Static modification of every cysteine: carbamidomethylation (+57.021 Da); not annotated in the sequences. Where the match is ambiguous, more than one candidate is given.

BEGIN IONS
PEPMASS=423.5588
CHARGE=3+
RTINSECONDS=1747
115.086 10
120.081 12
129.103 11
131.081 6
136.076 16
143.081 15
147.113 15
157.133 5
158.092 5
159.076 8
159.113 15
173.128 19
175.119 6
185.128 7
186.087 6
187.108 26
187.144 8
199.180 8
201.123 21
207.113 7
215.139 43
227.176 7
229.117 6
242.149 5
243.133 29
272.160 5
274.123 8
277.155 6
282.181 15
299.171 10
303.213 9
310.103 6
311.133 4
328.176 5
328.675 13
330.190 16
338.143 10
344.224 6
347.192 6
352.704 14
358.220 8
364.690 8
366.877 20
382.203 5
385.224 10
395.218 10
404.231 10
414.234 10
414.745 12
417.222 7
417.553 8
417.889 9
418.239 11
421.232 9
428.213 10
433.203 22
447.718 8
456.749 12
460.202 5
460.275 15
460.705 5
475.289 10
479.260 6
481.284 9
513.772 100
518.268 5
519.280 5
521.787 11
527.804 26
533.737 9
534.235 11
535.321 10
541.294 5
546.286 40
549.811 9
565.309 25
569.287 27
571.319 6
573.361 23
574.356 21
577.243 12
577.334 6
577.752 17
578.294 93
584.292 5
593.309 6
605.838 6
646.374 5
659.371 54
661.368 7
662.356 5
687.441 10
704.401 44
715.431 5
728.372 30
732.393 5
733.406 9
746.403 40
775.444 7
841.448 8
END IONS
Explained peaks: 147.113 [y1 +K], 303.213 [y2 +R], 418.239 [y3 +D], 565.309 [y4 +F], 728.372 [y5 +Y], 364.690 [y5^2+], 841.448 [y6 +L], 421.232 [y6^2+], 456.749 [y7^2+ +A], 513.772 [y8^2+ +N], 578.294 [y9^2+ +E], 243.133 [b2 +LE], 428.213 [b4 +NA], 541.294 [b5 +L], 129.103 [y1-18], 569.287 [y9-18^2+], 215.139 [a2], 417.553 [p-18^3+], 299.171 [internal-NAL], 120.081 [imm. F], 136.076 [imm. Y], 417.889 [p-18^3+ M+1]
Candidates, best first:
#1 LENALYFDRK (confidence 0.99)
Chemical formula: C58H89N15O17; Monoisotopic mass: 1267.6561 Da; Residues the ladder does not order: none

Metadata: The sample: run type: standard. MS/MS fragmentation: HCD. Sample: chemically synthesised peptides.